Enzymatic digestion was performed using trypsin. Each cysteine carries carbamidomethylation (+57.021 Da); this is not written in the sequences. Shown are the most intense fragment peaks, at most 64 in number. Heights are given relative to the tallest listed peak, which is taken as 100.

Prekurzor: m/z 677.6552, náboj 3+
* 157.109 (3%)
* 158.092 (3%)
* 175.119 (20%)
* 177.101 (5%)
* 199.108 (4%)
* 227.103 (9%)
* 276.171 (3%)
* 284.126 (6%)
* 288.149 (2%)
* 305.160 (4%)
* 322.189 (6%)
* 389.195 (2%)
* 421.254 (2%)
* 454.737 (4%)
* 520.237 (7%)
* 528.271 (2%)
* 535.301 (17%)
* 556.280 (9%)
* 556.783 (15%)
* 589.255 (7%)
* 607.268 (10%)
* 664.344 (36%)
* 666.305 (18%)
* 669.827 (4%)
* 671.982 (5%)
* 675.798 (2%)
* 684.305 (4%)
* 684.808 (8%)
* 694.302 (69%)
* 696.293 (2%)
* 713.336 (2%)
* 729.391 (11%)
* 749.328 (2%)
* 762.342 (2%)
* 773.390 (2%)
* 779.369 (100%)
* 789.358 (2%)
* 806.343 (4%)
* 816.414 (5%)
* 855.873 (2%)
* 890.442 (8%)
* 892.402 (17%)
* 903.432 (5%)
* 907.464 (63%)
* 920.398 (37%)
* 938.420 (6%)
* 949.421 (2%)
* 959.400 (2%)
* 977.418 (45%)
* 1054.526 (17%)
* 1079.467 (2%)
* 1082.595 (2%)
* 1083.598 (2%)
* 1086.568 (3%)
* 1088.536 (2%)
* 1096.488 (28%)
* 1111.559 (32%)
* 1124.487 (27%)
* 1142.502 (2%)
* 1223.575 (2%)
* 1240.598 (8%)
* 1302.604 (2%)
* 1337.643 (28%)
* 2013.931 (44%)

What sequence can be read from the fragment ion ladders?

The precursor at m/z 677.6552, charge 3+, has a neutral mass of 2029.944 Da.

y ladder as read from the C-terminus, with water plus a proton (19.018) as the base:
y1 175.119: +156.101 = R
y2 322.189: +147.070 = F
y3 421.254: +99.065 = V
y4 535.301: +114.047 = N
y5 664.344: +129.043 = E
y6 779.369: +115.025 = D
y7 907.464: +128.095 = K
y8 1054.526: +147.062 = F
y9 1111.559: +57.033 = G
y10 1240.598: +129.039 = E
y11 1337.643: +97.045 = P
What is left from the last y ion to MH+: 693.31 = a gap, left open

Here is the b series, read from the N-terminus and starting from a proton (1.007):
b2 288.149: +287.142 = a gap that could be M + R, or T + W
b3 389.195: +101.046 = T
b4 520.237: +131.042 = M
b5 607.268: +87.031 = S
b6 694.302: +87.034 = S
b8 920.398: +226.096 = a gap that could be E + P
b9 977.418: +57.020 = G
b10 1124.487: +147.069 = F

Together the steps give <287.142>TMSSPEGFKDENVFR, with each open stretch written as its mass.

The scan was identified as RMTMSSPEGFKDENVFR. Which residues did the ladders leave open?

RM accounts for the 287.142 gap (calc. 287.142).
Whole peptide: calculated 2029.935 Da, measured 2029.944.

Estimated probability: 99%
Annotation: 779.369 -> y6 | 694.302 -> b6 | 907.464 -> y7 | 977.418 -> b9 | 920.398 -> b8 | 664.344 -> y5 | 1111.559 -> y9 | 1096.488 -> a10 | 1337.643 -> y11 | 1124.487 -> b10 | 175.119 -> y1 | 666.305 -> a6 | 535.301 -> y4 | 892.402 -> a8 | 1054.526 -> y8 | 607.268 -> b5 | 556.280 -> y9^2+ | 227.103 -> int PE | 1240.598 -> y10 | 890.442 -> y7-17 | 520.237 -> b4 | 589.255 -> b5-18 | 284.126 -> int PEG | 322.189 -> y2 | 671.982 -> parent-17^3+ | 199.108 -> int PE-28 | 684.305 -> b12^2+ | 305.160 -> y2-17 | 158.092 -> y1-17 | 157.109 -> y1-18 | 276.171 -> int FK | 959.400 -> b9-18 | 1223.575 -> y10-17 | 949.421 -> a9 | 421.254 -> y3 | 288.149 -> b2 | 762.342 -> y6-17 | 675.798 -> b12-17^2+ | 389.195 -> b3